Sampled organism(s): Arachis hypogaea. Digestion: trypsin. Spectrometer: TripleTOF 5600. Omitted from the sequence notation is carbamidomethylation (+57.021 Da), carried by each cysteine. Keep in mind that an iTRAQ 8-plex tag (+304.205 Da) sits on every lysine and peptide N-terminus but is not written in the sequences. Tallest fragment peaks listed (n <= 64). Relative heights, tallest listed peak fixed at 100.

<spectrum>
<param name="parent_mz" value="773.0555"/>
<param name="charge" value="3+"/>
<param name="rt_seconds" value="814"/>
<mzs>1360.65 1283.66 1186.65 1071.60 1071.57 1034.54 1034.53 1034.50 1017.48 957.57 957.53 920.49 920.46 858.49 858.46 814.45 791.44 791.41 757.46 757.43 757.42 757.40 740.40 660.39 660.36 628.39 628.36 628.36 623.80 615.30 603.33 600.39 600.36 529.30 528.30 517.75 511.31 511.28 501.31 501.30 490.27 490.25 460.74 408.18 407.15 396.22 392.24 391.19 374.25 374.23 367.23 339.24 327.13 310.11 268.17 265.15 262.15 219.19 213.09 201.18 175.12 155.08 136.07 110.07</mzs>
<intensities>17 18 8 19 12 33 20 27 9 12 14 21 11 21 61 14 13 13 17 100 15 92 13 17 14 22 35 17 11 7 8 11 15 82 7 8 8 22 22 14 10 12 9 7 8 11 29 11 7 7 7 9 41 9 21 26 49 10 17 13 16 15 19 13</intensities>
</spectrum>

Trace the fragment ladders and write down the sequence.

The neutral mass of the precursor (m/z 773.0555, 3+) is 2316.145 Da.

Reading the y ions from the C-terminus, with water plus a proton (19.018) as the start:
y1 175.12: +156.10 = R
y2 262.15: +87.03 = S
y3 391.19: +129.04 = E
y 660.36: +269.17 = a gap that fits L/I + R (order open)
y 757.42: +97.06 = P
y 858.46: +101.04 = T
y 957.53: +99.07 = V
y 1071.57: +114.04 = N
y 1283.66: +212.09 = a gap that fits D + P (order open)
Final y -> MH+: 1033.49 = an unread stretch

Take a proton (1.007) as the start and read the b series from the N-terminus:
b1 392.24: +391.23 = S with the terminal +304.21
b2 529.30: +137.06 = H
b3 628.36: +99.06 = V
b4 791.44: +163.08 = Y
b5 920.49: +129.05 = E
b6 1034.53: +114.04 = N
b 1360.65: +326.12 = a mass that would fit Y + Y

These singly charged ions give only part of the sequence: SHVYEN[212.09]NVTP[269.17]ESR.

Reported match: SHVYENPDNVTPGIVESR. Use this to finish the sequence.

212.09 Da is PD, whose residues add up to 212.080.
269.17 Da is GIV, whose residues add up to 269.174.
The peptide's calculated mass is 2316.165 Da.

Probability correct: 99%
Peak identities: y1 at 175.12; y2 at 262.15; y3 at 391.19; y6 at 660.36; y7 at 757.42; y8 at 858.46; y9 at 957.53; y10 at 1071.57; y12 at 1283.66; b1 at 392.24; b2 at 529.30; b2++ at 265.15; b3 at 628.36; b4 at 791.44; b4++ at 396.22; b5 at 920.49; b5++ at 460.74; b6 at 1034.53; b8++ at 623.80; b9 at 1360.65; y7-NH3 at 740.40; b2-H2O at 511.28; b6-NH3 at 1017.48; b8-NH3++ at 615.30; a2 at 501.31; a3 at 600.39; int PG at 155.08; int NPD at 327.13; int PGIV at 367.23; int YEN at 407.15; immonium H at 110.07; immonium Y at 136.07